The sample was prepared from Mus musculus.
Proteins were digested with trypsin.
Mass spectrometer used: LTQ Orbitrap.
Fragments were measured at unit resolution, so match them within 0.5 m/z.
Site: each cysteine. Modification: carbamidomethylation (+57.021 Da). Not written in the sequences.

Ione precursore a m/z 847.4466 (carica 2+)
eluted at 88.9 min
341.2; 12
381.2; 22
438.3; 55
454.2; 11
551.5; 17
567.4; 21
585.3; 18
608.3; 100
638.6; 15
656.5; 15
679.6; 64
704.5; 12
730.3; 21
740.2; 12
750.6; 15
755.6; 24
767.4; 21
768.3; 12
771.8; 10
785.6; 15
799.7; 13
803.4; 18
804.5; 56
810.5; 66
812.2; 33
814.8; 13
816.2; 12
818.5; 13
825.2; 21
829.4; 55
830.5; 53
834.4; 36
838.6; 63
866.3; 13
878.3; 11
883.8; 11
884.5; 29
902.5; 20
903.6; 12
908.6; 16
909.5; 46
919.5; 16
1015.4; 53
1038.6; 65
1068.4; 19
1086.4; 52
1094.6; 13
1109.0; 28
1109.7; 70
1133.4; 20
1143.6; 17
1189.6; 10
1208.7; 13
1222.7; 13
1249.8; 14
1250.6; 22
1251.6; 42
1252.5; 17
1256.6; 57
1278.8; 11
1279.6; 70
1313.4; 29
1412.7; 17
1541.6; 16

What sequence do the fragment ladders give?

Converting the precursor at m/z 847.4466 (2+) to neutral mass gives 1692.879 Da.

y series, reading in from the C-terminus, initial value water plus a proton (19.018):
y(n) 381.2: +362.2 = residues not identified by this step
y(n) 438.3: +57.1 = G
y(n) 551.5: +113.2 = L/I
y(n) 608.3: +56.8 = G
y(n) 679.6: +71.3 = A
y(n) 810.5: +130.9 = M
y(n) 909.5: +99.0 = V
y(n) 1038.6: +129.1 = E
y(n) 1109.7: +71.1 = A
y(n) 1222.7: +113.0 = L/I
y(n) 1279.6: +56.9 = G
Intact peptide (MH+) less the final y ion: 414.3 = residues not identified by this step

b ions: N-terminus first, starting mass one proton (1.007):
b(n) 585.3: +584.3 = residues not identified by this step
b(n) 656.5: +71.2 = A
b(n) 785.6: +129.1 = E
b(n) 884.5: +98.9 = V
b(n) 1015.4: +130.9 = M
b(n) 1086.4: +71.0 = A
b(n) 1143.6: +57.2 = G
b(n) 1256.6: +113.0 = L/I
b(n) 1412.7: +156.1 = a gap (could be R, or G + V, in either order)
b(n) 1541.6: +128.9 = E
Final b -> MH+ less water: 134.3 = residues not identified by this step

From b 1412.7, y 381.2 and the neutral mass: 99.0 = V

Combined: <414.3>GLAEVMAGLGVE<134.3>. These steps give only the mass of each gap. L = Leu or Ile.

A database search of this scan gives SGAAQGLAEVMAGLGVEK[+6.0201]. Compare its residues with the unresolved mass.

Gap 414.3 -> SGAAQ (414.186)
Gap 134.3 -> K[+6.0201] (134.115)
Calculated mass 1692.881 Da; observed 1692.879 Da.

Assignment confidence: firm, 99%
Peak identities: 381.2 = y3 | 438.3 = y4 | 551.5 = y5 | 608.3 = y6 | 679.6 = y7 | 810.5 = y8 | 909.5 = y9 | 1038.6 = y10 | 1109.7 = y11 | 1222.7 = y12 | 1279.6 = y13 | 704.5 = y14^2 | 740.2 = y15^2 | 585.3 = b7 | 656.5 = b8 | 785.6 = b9 | 884.5 = b10 | 1015.4 = b11 | 1086.4 = b12 | 1143.6 = b13 | 1256.6 = b14 | 1412.7 = b16 | 1541.6 = b17 | 454.2 = b6-18 | 567.4 = b7-18 | 767.4 = b9-18 | 866.3 = b10-18 | 1068.4 = b12-18 | 838.6 = p-18^2 | 768.3 = b9-18 M+1